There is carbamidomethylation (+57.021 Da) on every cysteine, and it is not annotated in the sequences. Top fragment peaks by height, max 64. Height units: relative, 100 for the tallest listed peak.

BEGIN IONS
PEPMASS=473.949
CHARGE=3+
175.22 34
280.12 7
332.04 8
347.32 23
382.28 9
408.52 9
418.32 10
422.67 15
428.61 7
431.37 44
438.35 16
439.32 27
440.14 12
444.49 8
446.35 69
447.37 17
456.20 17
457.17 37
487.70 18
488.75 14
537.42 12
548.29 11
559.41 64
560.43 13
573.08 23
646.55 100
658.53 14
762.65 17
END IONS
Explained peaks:
* 175.22 = y1 +R
* 347.32 = y3 +AT
* 446.35 = y4 +V
* 559.41 = y5 +L
* 280.12 = y5^2+
* 658.53 = y6 +V
* 646.55 = y12^2+
* 548.29 = b5
* 332.04 = b6^2+ +D
* 762.65 = b7 +V
* 431.37 = b8^2+ +V
* 487.70 = b9^2+ +L
* 537.42 = b10^2+ +V
* 428.61 = y8-17^2+
* 573.08 = y11^2+ or b11^2+
* 447.37 = y4 M+1
* 560.43 = y5 M+1
Ranked matches:
1. KFSGKDVVLVATR | 50%
2. KFSGKDVVIVATR | 50%

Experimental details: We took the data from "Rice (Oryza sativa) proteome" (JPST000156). Sample source (organism): Oryza sativa. Sample conditions: material: undifferentiated cultured cells; extract: tryptic digest. Peptides were generated by digestion with trypsin. MS instrument: LTQ Orbitrap. Fragment tolerance: 0.5 m/z.